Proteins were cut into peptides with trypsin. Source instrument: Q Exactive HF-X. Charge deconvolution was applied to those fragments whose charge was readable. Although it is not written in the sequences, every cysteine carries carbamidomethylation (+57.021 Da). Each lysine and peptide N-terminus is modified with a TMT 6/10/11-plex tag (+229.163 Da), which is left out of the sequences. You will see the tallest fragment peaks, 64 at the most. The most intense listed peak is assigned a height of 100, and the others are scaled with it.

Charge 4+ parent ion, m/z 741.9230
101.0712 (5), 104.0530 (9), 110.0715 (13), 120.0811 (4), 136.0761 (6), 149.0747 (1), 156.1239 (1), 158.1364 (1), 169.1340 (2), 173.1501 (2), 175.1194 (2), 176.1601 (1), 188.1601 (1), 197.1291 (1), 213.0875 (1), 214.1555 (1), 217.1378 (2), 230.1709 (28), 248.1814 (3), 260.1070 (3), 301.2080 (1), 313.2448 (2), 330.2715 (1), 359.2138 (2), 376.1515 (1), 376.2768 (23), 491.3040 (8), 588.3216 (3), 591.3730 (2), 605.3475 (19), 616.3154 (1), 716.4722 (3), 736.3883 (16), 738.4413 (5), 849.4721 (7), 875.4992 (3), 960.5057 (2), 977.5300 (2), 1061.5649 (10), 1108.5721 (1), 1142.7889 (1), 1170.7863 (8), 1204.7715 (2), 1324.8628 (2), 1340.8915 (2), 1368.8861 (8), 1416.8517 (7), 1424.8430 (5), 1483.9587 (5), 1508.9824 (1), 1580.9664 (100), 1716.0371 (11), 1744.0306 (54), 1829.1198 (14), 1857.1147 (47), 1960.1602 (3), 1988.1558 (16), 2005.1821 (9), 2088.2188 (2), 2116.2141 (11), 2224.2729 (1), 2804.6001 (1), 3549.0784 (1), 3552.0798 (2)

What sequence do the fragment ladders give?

Precursor m/z = 741.9230, charge = 4+, neutral mass = 2963.663 Da.

y ladder as read from the C-terminus, with water plus a proton (19.018) as the base:
y1 376.2768: +357.2590 = K(+229.16)
y2 491.3040: +115.0272 = D
y3 605.3475: +114.0435 = N
y4 736.3883: +131.0408 = M
y5 849.4721: +113.0838 = L/I
y6 977.5300: +128.0579 = Q
y7 1108.5721: +131.0421 = M
Whole peptide (MH+) minus the last y ion: 1856.10 = an unread stretch

b series, reading in from the N-terminus, initial value a proton (1.007):
b1 359.2138: +358.2065 = E with the terminal +229.16
b2 716.4722: +357.2584 = K(+229.16)
b4 1170.7863: +454.3141 = a gap that may be K(+229.16) + P (this step gives no order)
b6 1368.8861: +198.0998 = a gap that may be P + T (this step gives no order)
b8 1580.9664: +212.0803 = a gap that may be D + P (this step gives no order)
b9 1744.0306: +163.0642 = Y
b10 1857.1147: +113.0841 = L/I
b11 1988.1558: +131.0411 = M
b12 2116.2141: +128.0583 = Q

Partial sequence: EK<gap 454.3141><gap 198.0998><gap 212.0803>YLMQLMNDK. Mass does not tell L from I, so L stands for either.

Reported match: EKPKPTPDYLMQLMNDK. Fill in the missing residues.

The gap of 454.3141 is PK[TMT6plex], calculated 454.311.
The gap of 198.0998 is PT, calculated 198.100.
The gap of 212.0803 is PD, calculated 212.080.
Total: 2963.664 Da calculated, 2963.663 Da from the precursor.

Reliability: 99%
What each peak is:
* 376.2768 = y_1
* 491.3040 = y_2
* 605.3475 = y_3
* 736.3883 = y_4
* 849.4721 = y_5
* 977.5300 = y_6
* 1108.5721 = y_7
* 359.2138 = b_1
* 716.4722 = b_2
* 1170.7863 = b_4
* 1368.8861 = b_6
* 1580.9664 = b_8
* 1744.0306 = b_9
* 1857.1147 = b_10
* 1988.1558 = b_11
* 2116.2141 = b_12
* 588.3216 = y_3-NH3
* 960.5057 = y_6-NH3
* 1142.7889 = a_4
* 1340.8915 = a_6
* 1716.0371 = a_9
* 1829.1198 = a_10
* 1960.1602 = a_11
* 2088.2188 = a_12
* 213.0875 = int. PD
* 260.1070 = int. MQ
* 376.1515 = int. PDY
* 101.0712 = imm(Q)
* 104.0530 = imm(M)
* 136.0761 = imm(Y)
* 230.1709 = intact tag